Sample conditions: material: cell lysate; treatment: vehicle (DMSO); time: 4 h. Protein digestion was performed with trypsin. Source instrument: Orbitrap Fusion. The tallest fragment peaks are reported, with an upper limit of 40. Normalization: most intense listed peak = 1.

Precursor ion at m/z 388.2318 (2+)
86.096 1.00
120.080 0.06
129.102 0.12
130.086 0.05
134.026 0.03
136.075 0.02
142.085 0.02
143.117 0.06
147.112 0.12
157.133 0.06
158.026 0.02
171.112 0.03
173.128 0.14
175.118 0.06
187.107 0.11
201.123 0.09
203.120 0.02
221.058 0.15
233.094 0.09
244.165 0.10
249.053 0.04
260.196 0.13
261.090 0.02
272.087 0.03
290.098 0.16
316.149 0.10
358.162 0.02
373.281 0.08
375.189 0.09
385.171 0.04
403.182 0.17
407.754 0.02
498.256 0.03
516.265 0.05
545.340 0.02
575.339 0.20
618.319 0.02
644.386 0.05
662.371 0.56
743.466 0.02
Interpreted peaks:
y1: 147.11
y2: 260.20
y3: 373.28
y5: 575.34
y6: 662.37
b2: 201.12
b4: 403.18
b5: 516.27
y1-18: 129.10
y1-17: 130.09
b4-18: 385.17
b5-18: 498.26
a2: 173.13
a4: 375.19
SSD-18 internal: 272.09
SSD internal: 290.10
SDL internal: 316.15
imm L/I: 86.10
Top hit: ISSDLLK
P(correct): 0.98
Other contenders: n/a
Modified residues: none
Matched intensity: 75%
Protein match: RbsD/FucU domain-containing protein (WMQ36_21610, A0ABV1DB14)
Residues: 9-15
Taxon: Enterocloster hominis
Measured neutral mass: 774.449 Da
Order taken from the database: S3-D4